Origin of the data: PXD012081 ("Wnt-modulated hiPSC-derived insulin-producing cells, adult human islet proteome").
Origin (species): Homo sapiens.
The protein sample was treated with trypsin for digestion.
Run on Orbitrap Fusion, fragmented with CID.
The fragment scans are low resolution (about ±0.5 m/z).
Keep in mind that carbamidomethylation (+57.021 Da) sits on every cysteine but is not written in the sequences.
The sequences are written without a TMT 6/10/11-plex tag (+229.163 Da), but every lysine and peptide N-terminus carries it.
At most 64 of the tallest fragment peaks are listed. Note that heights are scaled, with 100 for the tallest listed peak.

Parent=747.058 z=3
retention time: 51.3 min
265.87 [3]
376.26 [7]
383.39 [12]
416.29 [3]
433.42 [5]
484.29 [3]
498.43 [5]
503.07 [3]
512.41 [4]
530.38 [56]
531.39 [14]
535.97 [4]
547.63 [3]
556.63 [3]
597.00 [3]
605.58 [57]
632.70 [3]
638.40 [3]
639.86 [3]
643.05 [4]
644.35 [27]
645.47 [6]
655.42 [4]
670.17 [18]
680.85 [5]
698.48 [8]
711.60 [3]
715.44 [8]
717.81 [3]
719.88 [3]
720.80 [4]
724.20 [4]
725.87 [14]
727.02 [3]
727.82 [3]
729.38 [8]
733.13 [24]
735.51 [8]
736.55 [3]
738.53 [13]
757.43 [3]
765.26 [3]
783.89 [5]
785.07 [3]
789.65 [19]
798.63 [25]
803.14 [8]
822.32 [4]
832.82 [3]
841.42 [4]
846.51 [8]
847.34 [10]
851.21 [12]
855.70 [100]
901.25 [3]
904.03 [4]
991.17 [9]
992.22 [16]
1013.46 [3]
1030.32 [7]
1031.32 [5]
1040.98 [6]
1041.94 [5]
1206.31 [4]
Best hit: TRYDTEVDEGSLNPGK
Confidence: almost certain
Lower-ranked matches: none
Modified residues: only the fixed ones | Calculated mass: 2238.1534 Da | Intensity explained: 58% | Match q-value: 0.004 | Protein match: Hexokinase HKDC1 (HKDC1, Q2TB90) | Taxon: Homo sapiens | Order not fixed by the main ion series: T1-D4, T5-D8
Annotated peaks: 376.26: y1, 383.39: b4²⁺, 416.29: y2-NH3, 433.42: y2, 530.38: y3, 531.39: y3 13C, 605.58: b8²⁺, 644.35: y4, 645.47: y4 13C, 670.17: b9²⁺, 698.48: b10²⁺, 757.43: y5, 765.26: b4, 789.65: b12-H2O²⁺, 798.63: b12²⁺, 855.70: b13²⁺, 904.03: b14²⁺